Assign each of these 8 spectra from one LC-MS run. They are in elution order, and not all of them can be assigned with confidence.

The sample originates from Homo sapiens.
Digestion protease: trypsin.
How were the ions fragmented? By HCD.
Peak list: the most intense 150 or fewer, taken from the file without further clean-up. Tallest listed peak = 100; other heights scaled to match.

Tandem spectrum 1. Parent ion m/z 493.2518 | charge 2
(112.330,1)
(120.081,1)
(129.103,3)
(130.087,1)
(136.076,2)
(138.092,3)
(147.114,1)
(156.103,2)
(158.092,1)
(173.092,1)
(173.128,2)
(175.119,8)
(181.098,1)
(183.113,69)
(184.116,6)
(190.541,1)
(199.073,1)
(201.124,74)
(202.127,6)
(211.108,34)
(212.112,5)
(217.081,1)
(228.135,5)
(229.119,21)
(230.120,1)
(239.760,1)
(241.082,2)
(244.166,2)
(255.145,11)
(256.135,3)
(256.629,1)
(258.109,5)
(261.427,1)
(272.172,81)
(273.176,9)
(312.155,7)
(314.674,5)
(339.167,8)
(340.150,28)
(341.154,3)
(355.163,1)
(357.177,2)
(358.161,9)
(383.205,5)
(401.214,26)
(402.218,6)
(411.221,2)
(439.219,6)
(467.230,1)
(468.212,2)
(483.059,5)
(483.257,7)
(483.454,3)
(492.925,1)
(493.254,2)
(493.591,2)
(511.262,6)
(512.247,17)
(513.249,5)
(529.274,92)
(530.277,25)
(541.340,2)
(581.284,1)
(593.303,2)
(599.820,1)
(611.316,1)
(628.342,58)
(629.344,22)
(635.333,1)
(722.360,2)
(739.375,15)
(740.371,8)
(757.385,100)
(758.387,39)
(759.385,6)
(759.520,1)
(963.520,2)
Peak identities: 175.119 -> y1; 272.172 -> y2; 401.214 -> y3; 529.274 -> y4; 628.342 -> y5; 314.674 -> y5^2; 757.385 -> y6; 229.119 -> b2; 358.161 -> b3; 158.092 -> y1-NH3; 255.145 -> y2-NH3; 383.205 -> y3-H2O; 511.262 -> y4-H2O; 512.247 -> y4-NH3; 256.135 -> y4-H2O^2; 256.629 -> y4-NH3^2; 611.316 -> y5-NH3; 739.375 -> y6-H2O; 211.108 -> b2-H2O; 340.150 -> b3-H2O; 439.219 -> b4-H2O; 201.124 -> a2; 493.254 -> precursor^2; 228.135 -> int VQ; 258.109 -> int QE; 339.167 -> int EVQ-H2O; 355.163 -> int QEP; 357.177 -> int EVQ; 202.127 -> a2 M+1; 212.112 -> b2-H2O M+1; 230.120 -> b2 M+1; 273.176 -> y2 M+1; 341.154 -> b3-H2O M+1; 402.218 -> y3 M+1; 513.249 -> y4-NH3 M+1; 530.277 -> y4 M+1; 629.344 -> y5 M+1; 758.387 -> y6 M+1; 759.385 -> y6 M+2
Putative peptide: EVEVQEPR (very high, 99%)

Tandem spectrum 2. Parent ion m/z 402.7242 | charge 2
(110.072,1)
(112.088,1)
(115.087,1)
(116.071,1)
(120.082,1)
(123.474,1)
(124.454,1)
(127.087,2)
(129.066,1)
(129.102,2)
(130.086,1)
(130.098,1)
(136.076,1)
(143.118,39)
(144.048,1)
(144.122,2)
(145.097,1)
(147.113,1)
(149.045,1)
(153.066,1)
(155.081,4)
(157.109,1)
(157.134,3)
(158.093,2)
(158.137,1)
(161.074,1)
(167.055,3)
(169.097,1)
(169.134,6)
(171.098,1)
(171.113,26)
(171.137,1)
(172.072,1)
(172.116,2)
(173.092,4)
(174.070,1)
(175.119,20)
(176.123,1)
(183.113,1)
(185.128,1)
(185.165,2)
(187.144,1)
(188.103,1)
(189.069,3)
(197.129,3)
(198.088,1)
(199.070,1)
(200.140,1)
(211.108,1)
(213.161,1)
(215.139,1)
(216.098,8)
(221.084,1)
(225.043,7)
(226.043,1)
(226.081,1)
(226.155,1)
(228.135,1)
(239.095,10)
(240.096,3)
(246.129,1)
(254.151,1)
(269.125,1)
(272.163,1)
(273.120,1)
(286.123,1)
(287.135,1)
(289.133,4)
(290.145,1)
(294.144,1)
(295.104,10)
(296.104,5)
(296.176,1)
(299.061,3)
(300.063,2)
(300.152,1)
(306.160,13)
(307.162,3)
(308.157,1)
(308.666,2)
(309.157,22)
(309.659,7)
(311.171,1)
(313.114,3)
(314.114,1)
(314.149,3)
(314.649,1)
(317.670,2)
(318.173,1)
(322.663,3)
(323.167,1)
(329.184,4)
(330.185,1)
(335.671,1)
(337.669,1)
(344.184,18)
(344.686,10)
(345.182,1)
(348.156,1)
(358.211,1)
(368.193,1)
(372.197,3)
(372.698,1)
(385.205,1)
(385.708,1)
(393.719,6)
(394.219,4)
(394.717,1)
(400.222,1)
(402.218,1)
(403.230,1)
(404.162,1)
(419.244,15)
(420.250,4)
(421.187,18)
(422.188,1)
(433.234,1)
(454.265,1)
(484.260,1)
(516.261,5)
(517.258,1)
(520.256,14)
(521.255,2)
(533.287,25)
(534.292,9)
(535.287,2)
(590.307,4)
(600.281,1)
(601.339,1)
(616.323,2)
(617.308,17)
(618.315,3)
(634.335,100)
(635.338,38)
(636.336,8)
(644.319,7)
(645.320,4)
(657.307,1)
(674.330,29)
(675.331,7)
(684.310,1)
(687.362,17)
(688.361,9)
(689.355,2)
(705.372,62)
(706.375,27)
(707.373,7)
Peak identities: 175.119 -> y1; 306.160 -> y2; 419.244 -> y3; 533.287 -> y4; 634.335 -> y5; 317.670 -> y5^2; 705.372 -> y6; 171.113 -> b2; 272.163 -> b3; 157.109 -> y1-H2O; 158.093 -> y1-NH3; 289.133 -> y2-NH3; 516.261 -> y4-NH3; 616.323 -> y5-H2O; 617.308 -> y5-NH3; 308.666 -> y5-H2O^2; 309.157 -> y5-NH3^2; 687.362 -> y6-H2O; 344.184 -> y6-H2O^2; 254.151 -> b3-H2O; 368.193 -> b4-H2O; 143.118 -> a2; 393.719 -> precursor-H2O^2; 145.097 -> int AT-CO; 155.081 -> int AT-H2O; 173.092 -> int AT; 188.103 -> int TN-CO; 198.088 -> int TN-H2O; 200.140 -> int NI-CO; 216.098 -> int TN; 228.135 -> int NI; 269.125 -> int ATN-H2O; 287.135 -> int ATN; 311.171 -> int TNI-H2O; 329.184 -> int TNI; 400.222 -> int ATNI; 112.088 -> R-NH3 immonium; 144.122 -> a2 M+1; 172.116 -> b2 M+1; 176.123 -> y1 M+1; 307.162 -> y2 M+1; 309.659 -> y5-NH3^2 M+1; 318.173 -> y5^2 M+1; 330.185 -> int TNI M+1; 344.686 -> y6-H2O^2 M+1; 394.219 -> precursor-H2O^2 M+1; 394.717 -> precursor-H2O^2 M+2; 420.250 -> y3 M+1; 534.292 -> y4 M+1; 618.315 -> y5-NH3 M+1; 635.338 -> y5 M+1; 636.336 -> y5 M+2; 688.361 -> y6-H2O M+1; 706.375 -> y6 M+1; 707.373 -> y6 M+2
Putative peptide: VATNIMR (very high, 99%)

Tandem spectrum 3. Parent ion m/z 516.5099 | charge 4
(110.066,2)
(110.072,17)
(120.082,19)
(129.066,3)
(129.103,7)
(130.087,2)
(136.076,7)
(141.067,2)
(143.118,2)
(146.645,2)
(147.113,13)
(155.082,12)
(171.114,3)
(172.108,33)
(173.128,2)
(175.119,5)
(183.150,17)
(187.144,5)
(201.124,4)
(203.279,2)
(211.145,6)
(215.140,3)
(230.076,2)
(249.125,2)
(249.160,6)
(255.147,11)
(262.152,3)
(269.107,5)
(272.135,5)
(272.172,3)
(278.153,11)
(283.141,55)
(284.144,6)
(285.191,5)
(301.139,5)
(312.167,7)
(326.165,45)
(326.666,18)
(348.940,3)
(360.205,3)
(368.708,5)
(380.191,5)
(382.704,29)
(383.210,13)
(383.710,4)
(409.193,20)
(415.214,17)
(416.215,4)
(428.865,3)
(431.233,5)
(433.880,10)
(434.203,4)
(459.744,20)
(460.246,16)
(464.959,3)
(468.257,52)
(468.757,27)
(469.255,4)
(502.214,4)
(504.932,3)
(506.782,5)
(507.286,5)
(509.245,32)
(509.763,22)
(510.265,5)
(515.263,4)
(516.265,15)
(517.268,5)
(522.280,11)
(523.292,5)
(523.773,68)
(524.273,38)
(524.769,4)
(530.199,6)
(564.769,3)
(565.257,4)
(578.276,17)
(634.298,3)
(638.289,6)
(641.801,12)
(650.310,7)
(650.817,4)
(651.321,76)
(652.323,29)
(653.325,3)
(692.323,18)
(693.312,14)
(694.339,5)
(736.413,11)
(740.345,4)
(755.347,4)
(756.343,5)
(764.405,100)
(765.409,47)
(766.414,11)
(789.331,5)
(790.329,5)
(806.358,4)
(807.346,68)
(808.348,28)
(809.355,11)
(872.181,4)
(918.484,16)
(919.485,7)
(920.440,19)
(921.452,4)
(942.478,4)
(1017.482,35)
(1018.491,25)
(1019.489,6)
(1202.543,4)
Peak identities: 147.113 -> y1; 278.153 -> y2; 415.214 -> y3; 578.276 -> y4; 692.323 -> y5; 807.346 -> y6; 920.440 -> y7; 1017.482 -> y8; 509.245 -> y8^2; 650.310 -> y11^2; 433.880 -> y11^3; 272.135 -> b2; 409.193 -> b3; 522.280 -> b4; 651.321 -> b5; 326.165 -> b5^2; 764.405 -> b6; 382.704 -> b6^2; 431.233 -> b7^2; 918.484 -> b8; 459.744 -> b8^2; 523.773 -> b9^2; 129.103 -> y1-H2O; 130.087 -> y1-NH3; 790.329 -> y6-NH3; 564.769 -> y9-NH3^2; 641.801 -> y11-NH3^2; 634.298 -> b5-NH3; 736.413 -> a6; 155.082 -> int PG; 183.150 -> int LP-CO; 211.145 -> int LP; 230.076 -> int N(+0.98)N; 269.107 -> int HM; 283.141 -> int PGQ; 380.191 -> int HLE; 530.199 -> int N(+0.98)NYH; 110.072 -> H immonium; 136.076 -> Y immonium; 284.144 -> int PGQ M+1; 326.666 -> b5^2 M+1; 383.210 -> b6^2 M+1; 383.710 -> b6^2 M+2; 416.215 -> y3 M+1; 460.246 -> b8^2 M+1; 524.273 -> b9^2 M+1; 524.769 -> b9^2 M+2; 650.817 -> y11^2 M+1; 652.323 -> b5 M+1; 653.325 -> b5 M+2; 765.409 -> b6 M+1; 766.414 -> b6 M+2; 808.348 -> y6 M+1; 809.355 -> y6 M+2; 919.485 -> b8 M+1; 1018.491 -> y8 M+1; 1019.489 -> y8 M+2
Putative peptide: DRHLELPGQPLN(+0.98)NYHMK (low, 60%); alternatively DRHLELPGQPLNN(+0.98)YHMK (very low, 35%)
Positional isomers that this scan does not fully resolve.

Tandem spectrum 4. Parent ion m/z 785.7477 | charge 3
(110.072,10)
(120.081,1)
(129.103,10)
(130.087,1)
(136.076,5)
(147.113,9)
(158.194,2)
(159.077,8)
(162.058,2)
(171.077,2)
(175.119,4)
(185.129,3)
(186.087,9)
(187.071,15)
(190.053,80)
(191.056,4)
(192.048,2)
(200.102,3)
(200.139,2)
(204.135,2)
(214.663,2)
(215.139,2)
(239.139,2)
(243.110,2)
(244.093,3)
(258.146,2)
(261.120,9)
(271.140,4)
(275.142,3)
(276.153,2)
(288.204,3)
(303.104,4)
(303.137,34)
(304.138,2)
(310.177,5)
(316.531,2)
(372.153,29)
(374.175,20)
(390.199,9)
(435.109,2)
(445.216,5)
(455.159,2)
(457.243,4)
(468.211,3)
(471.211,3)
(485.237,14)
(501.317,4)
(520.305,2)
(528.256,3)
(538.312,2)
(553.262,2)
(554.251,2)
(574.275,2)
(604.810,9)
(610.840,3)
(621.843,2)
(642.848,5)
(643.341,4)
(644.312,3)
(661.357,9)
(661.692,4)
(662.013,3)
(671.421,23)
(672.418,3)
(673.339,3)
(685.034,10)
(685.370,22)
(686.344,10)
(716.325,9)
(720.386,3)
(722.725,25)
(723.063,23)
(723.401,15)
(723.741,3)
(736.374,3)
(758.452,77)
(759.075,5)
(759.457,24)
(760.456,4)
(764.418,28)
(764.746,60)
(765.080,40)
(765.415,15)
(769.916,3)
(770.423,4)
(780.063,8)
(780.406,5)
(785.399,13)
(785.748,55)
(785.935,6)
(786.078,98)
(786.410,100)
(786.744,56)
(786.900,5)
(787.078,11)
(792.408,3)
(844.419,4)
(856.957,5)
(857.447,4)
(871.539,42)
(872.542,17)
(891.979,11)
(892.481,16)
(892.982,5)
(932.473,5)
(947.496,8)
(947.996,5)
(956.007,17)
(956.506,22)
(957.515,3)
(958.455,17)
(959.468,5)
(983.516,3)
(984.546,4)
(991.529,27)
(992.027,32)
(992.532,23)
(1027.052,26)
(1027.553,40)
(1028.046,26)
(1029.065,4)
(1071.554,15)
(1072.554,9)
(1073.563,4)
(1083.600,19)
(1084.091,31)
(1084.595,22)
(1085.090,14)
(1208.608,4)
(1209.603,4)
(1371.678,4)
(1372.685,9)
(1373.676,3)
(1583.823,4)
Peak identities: 147.113 -> y1; 276.153 -> y2; 390.199 -> y3; 553.262 -> y4; 716.325 -> y5; 844.419 -> y6; 958.455 -> y7; 1071.554 -> y8; 1208.608 -> y9; 604.810 -> y9^2; 1371.678 -> y10; 686.344 -> y10^2; 1583.823 -> y12; 792.408 -> y12^2; 891.979 -> y14^2; 956.007 -> y15^2; 991.529 -> y16^2; 661.357 -> y16^3; 1027.052 -> y17^2; 685.034 -> y17^3; 1083.600 -> y18^2; 722.725 -> y18^3; 190.053 -> b1; 303.137 -> b2; 374.175 -> b3; 445.216 -> b4; 644.312 -> b6; 984.546 -> b9; 642.848 -> b11^2; 983.516 -> b16^2; 129.103 -> y1-H2O; 130.087 -> y1-NH3; 258.146 -> y2-H2O; 947.496 -> y15-NH3^2; 239.139 -> b2-CH4SO; 310.177 -> b3-CH4SO; 162.058 -> a1; 275.142 -> a2; 780.063 -> precursor-NH3^3; 785.748 -> precursor^3; 271.140 -> int AAQ; 528.256 -> int YHLN; 110.072 -> H immonium; 136.076 -> Y immonium; 191.056 -> b1 M+1; 304.138 -> b2 M+1; 661.692 -> y16^3 M+1; 685.370 -> y17^3 M+1; 723.063 -> y18^3 M+1; 723.401 -> y18^3 M+2; 723.741 -> y18^3 M+3; 786.078 -> precursor^3 M+1; 786.410 -> precursor^3 M+2; 786.744 -> precursor^3 M+3; 892.481 -> y14^2 M+1; 892.982 -> y14^2 M+2; 947.996 -> y15-NH3^2 M+1; 956.506 -> y15^2 M+1; 992.027 -> y16^2 M+1; 992.532 -> y16^2 M+2; 1027.553 -> y17^2 M+1; 1028.046 -> y17^2 M+2; 1072.554 -> y8 M+1; 1073.563 -> y8 M+2; 1209.603 -> y9 M+1
Putative peptide: (+42.01)-M(+15.99)IAAQAKLVYHLNKYYNEK (very high, 99%)

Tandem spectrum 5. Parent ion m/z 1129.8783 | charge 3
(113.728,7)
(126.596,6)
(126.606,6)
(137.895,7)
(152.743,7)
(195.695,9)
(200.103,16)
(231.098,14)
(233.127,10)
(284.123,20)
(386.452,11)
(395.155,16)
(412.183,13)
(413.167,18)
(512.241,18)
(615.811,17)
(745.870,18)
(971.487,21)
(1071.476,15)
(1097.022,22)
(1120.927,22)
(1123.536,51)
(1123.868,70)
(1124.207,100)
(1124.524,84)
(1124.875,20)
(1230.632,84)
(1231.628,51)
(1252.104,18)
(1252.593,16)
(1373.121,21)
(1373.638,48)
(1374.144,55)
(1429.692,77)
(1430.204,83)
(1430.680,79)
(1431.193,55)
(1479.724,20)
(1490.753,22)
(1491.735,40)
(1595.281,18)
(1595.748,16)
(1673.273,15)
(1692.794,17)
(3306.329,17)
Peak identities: 1230.632 -> y11; 615.811 -> y11^2; 1490.753 -> y13; 745.870 -> y13^2; 1692.794 -> y15; 1097.022 -> y19^2; 1252.104 -> y21^2; 1373.638 -> y23^2; 1479.724 -> y25^2; 200.103 -> b2; 284.123 -> b3-NH3; 412.183 -> b4-H2O; 413.167 -> b4-NH3; 512.241 -> b5-NH3; 1231.628 -> y11 M+1; 1374.144 -> y23^2 M+1
Putative peptide: QATEVLNEYFYSHLSN(+0.98)PYPSEEAKEELAK (low, 60%); alternatively QATEVLNEYFYSHLSNPYPSEEAKEELAK selected as M+1 (very low, 30%)
The 1 Da shift has two readings: isotope or deamidation.

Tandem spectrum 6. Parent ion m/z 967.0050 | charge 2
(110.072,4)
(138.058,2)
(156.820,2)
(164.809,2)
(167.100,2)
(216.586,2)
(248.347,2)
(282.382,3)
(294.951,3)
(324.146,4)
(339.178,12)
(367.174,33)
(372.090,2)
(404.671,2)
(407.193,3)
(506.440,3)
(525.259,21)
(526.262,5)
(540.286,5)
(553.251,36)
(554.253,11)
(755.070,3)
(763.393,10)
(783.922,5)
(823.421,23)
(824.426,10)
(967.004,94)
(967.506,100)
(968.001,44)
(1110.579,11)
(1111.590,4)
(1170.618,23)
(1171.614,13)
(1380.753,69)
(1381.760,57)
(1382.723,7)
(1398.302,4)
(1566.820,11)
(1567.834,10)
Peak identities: 540.286 -> y5; 823.421 -> y7; 1170.618 -> y10; 1380.753 -> y12; 1566.820 -> y13; 783.922 -> y13^2; 367.174 -> b4; 553.251 -> b5; 763.393 -> b7; 1110.579 -> b10; 339.178 -> a4; 525.259 -> a5; 967.004 -> precursor^2; 324.146 -> int HW; 110.072 -> H immonium; 526.262 -> a5 M+1; 554.253 -> b5 M+1; 824.426 -> y7 M+1; 967.506 -> precursor^2 M+1; 968.001 -> precursor^2 M+2; 1111.590 -> b10 M+1; 1171.614 -> y10 M+1; 1381.760 -> y12 M+1; 1567.834 -> y13 M+1
Putative peptide: SAAHWPLPHIPWPGPNR (high, 90%)

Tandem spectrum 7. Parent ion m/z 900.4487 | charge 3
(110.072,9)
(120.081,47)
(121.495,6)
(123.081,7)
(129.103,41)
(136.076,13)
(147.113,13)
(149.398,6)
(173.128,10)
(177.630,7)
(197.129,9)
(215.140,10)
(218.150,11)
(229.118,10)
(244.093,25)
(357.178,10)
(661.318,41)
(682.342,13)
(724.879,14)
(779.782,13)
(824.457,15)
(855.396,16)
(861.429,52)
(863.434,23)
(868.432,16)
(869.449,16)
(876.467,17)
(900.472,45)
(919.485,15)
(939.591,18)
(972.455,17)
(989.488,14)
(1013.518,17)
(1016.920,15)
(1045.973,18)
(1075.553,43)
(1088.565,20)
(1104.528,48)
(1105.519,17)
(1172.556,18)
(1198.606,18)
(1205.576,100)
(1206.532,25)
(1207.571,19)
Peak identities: 147.113 -> y1; 218.150 -> y2; 661.318 -> y6; 861.429 -> y8; 989.488 -> y9; 1104.528 -> y10; 1205.576 -> y11; 244.093 -> b2; 357.178 -> b3; 129.103 -> y1-H2O; 972.455 -> y9-NH3; 682.342 -> b12-H2O^2; 197.129 -> int TI-H2O; 215.140 -> int TI; 229.118 -> int DI; 110.072 -> H immonium
Putative peptide: QDIGDILHQIM(+15.99)TITDQSLDEAQAK (high, 90%)

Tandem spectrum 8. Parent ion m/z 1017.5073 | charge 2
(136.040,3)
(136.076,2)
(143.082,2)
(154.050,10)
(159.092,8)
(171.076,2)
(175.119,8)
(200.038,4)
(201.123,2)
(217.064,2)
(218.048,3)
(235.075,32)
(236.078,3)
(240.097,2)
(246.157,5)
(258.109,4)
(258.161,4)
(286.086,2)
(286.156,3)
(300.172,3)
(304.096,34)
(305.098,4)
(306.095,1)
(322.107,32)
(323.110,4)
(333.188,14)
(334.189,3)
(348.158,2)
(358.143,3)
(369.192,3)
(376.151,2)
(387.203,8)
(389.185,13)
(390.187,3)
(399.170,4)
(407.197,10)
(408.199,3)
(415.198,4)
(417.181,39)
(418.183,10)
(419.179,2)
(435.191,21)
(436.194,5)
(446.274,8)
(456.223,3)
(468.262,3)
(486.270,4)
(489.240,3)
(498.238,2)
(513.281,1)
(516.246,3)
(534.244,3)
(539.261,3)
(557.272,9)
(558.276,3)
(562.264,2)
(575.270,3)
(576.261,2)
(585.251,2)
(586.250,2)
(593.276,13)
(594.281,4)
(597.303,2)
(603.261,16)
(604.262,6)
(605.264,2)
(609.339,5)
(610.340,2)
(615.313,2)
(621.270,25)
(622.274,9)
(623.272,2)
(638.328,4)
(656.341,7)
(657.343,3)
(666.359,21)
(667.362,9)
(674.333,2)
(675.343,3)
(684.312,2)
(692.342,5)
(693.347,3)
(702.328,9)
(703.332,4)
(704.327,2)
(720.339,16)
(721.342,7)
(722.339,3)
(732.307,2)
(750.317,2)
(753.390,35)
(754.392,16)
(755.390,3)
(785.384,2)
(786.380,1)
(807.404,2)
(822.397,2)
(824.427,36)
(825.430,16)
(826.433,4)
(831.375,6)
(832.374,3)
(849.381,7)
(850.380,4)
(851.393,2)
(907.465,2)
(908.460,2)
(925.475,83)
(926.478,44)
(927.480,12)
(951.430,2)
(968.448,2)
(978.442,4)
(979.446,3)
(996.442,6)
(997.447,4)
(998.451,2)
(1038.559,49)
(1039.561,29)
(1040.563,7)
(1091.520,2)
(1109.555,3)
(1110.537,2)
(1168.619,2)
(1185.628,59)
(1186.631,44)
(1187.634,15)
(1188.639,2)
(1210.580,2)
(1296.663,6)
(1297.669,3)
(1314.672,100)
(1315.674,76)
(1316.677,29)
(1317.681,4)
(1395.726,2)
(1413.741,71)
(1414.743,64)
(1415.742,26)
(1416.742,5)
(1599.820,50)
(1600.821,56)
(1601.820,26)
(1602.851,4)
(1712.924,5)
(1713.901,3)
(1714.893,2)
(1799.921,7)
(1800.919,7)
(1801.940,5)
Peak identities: 175.119 -> y1; 246.157 -> y2; 333.188 -> y3; 446.274 -> y4; 609.339 -> y5; 666.359 -> y6; 753.390 -> y7; 824.427 -> y8; 925.475 -> y9; 1038.559 -> y10; 1185.628 -> y11; 1314.672 -> y12; 1413.741 -> y13; 1599.820 -> y14; 1799.921 -> y16; 235.075 -> b2; 322.107 -> b3; 435.191 -> b4; 621.270 -> b5; 720.339 -> b6; 849.381 -> b7; 996.442 -> b8; 1210.580 -> b10; 807.404 -> y8-NH3; 907.465 -> y9-H2O; 1296.663 -> y12-H2O; 1395.726 -> y13-H2O; 171.076 -> b2-CH4SO; 217.064 -> b2-H2O; 258.109 -> b3-CH4SO; 304.096 -> b3-H2O; 417.181 -> b4-H2O; 557.272 -> b5-CH4SO; 603.261 -> b5-H2O; 656.341 -> b6-CH4SO; 702.328 -> b6-H2O; 785.384 -> b7-CH4SO; 831.375 -> b7-H2O; 978.442 -> b8-H2O; 1091.520 -> b9-H2O; 407.197 -> a4; 593.276 -> a5; 692.342 -> a6; 201.123 -> int SL; 258.161 -> int WV-CO; 286.156 -> int WV; 300.172 -> int LW; 348.158 -> int M(+15.99)SL; 369.192 -> int SLW-H2O; 387.203 -> int SLW; 415.198 -> int WVE; 486.270 -> int SLWV; 562.264 -> int WVEF; 136.076 -> Y immonium; 159.092 -> W immonium; 236.078 -> b2 M+1; 305.098 -> b3-H2O M+1; 323.110 -> b3 M+1; 334.189 -> y3 M+1; 408.199 -> a4 M+1; 418.183 -> b4-H2O M+1; 436.194 -> b4 M+1; 558.276 -> b5-CH4SO M+1; 594.281 -> a5 M+1; 604.262 -> b5-H2O M+1; 605.264 -> b5-H2O M+2; 610.340 -> y5 M+1; 622.274 -> b5 M+1; 623.272 -> b5 M+2; 657.343 -> b6-CH4SO M+1; 667.362 -> y6 M+1; 693.347 -> a6 M+1; 703.332 -> b6-H2O M+1; 721.342 -> b6 M+1; 722.339 -> b6 M+2; 754.392 -> y7 M+1; 755.390 -> y7 M+2; 825.430 -> y8 M+1; 826.433 -> y8 M+2; 832.374 -> b7-H2O M+1; 850.380 -> b7 M+1; 926.478 -> y9 M+1; 927.480 -> y9 M+2; 979.446 -> b8-H2O M+1; 997.447 -> b8 M+1; 998.451 -> b8 M+2; 1039.561 -> y10 M+1; 1040.563 -> y10 M+2; 1186.631 -> y11 M+1; 1187.634 -> y11 M+2; 1188.639 -> y11 M+3; 1297.669 -> y12-H2O M+1; 1315.674 -> y12 M+1; 1316.677 -> y12 M+2; 1317.681 -> y12 M+3; 1414.743 -> y13 M+1; 1415.742 -> y13 M+2; 1416.742 -> y13 M+3; 1600.821 -> y14 M+1; 1601.820 -> y14 M+2; 1800.919 -> y16 M+1
Putative peptide: SM(+15.99)SLWVEFITASGYLSAR (very high, 99%)